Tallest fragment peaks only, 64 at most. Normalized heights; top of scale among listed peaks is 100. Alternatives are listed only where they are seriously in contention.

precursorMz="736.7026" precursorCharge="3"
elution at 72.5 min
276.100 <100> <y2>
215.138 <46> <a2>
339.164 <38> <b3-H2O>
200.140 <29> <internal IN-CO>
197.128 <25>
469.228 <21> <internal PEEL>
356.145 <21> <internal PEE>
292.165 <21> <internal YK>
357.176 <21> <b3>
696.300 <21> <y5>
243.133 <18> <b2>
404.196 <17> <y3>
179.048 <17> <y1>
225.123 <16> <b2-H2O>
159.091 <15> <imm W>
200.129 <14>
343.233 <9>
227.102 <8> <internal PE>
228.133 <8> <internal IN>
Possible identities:
  EINLWFKPEELIEYKPC(cam) (highly likely)
Molecular formula: C104H154N22O29S; Theoretical neutral mass: 2207.0973 Da; Error: -5.1 ppm; Bond coverage: 6 of 16; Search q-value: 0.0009; From protein: Nucleoside diphosphate kinase B (NME2, Q3T0Q4); Organism: Bos taurus; Neutral mass: 2207.086 Da; Peptide ends: one end was not made by the enzyme; Stretches of unproven order: E1-I2, L4-I12, E13-Y14

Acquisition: The sample was obtained from Bos taurus. The sample: strain: TBL20 (BL20 infected with Theileria annulata Hissar); material: extracellular vesicles from culture supernatant; treatment: Theileria annulata infection; time: 12 hours conditioning; medium: RPMI with 20% EV-depleted fetal calf serum; extract: ultracentrifugation EV pellet, tryptic digest. The digest was prepared with trypsin. The data come from Q Exactive.